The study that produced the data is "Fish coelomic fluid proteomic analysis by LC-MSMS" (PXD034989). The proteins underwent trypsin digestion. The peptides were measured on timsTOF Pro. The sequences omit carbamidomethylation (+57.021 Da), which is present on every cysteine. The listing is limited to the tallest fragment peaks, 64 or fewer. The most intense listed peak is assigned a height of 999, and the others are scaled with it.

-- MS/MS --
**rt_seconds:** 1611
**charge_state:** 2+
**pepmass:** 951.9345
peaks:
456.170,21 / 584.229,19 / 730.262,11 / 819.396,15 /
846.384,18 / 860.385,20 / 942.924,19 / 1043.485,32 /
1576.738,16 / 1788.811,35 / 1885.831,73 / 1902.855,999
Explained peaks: 456.170 [b4], 584.229 [b5], 730.262 [b6-NH3], 819.396 [y7], 846.384 [y14^2], 942.924 [p-H2O^2], 1043.485 [y9], 1576.738 [y13], 1788.811 [y15], 1902.855 [p]
Match: NPDEQYISHYEVSHGK
Est. probability: 0.90
Chemical formula: C83H119N23O29 | Calculated monoisotopic mass: 1901.8544 Da | Mass error: +0.0 ppm | Intensity explained: 93% | Measured neutral mass: 1901.854 Da | Order taken from the database: Y6-I7, S8-H9, Y10-K16